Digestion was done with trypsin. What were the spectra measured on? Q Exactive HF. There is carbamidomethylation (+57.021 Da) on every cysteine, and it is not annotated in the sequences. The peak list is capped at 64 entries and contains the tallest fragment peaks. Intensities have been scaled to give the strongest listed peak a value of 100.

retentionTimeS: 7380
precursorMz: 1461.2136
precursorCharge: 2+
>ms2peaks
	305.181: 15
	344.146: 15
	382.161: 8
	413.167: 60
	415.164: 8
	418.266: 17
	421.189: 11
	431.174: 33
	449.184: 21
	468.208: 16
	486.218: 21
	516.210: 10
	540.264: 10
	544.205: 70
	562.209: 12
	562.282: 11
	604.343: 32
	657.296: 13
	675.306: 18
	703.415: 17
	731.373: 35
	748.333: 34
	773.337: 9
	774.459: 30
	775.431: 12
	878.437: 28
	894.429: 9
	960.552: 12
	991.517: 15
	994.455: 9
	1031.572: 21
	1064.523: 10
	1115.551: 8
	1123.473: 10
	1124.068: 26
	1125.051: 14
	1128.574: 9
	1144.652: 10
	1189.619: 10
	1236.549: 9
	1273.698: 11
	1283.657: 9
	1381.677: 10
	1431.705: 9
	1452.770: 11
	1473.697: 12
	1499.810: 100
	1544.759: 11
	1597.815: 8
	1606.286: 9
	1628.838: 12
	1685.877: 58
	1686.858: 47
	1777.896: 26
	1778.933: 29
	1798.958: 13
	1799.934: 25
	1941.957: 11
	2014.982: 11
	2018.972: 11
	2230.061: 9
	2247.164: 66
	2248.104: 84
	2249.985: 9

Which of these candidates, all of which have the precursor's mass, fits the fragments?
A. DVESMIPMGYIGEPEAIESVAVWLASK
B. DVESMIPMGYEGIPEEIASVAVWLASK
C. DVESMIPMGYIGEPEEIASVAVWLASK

Candidate C. Matches (b and y ions) = 19 for A, 18 for B and 21 for C.

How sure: 99%
Fragment annotation: 1499.810 y14 | 544.205 b5-H2O | 2247.164 y21 | 413.167 b4-H2O | 1685.877 y16 | 431.174 b4 | 604.343 y5 | 774.459 y7 | 1124.068 y21^2+ | 449.184 PMGY internal | 1031.572 y10 | 675.306 b6 | 703.415 y6 | 418.266 y4 | 305.181 y3 | 344.146 b3 | 1798.958 y17 | 657.296 b6-H2O | 562.209 b5 | 960.552 y9 | 1628.838 y15 | 1273.698 y12 | 1123.473 b10 | 1144.652 y11 | 540.264 PEEIA internal | 1236.549 b11 | 1115.551 y21-NH3^2+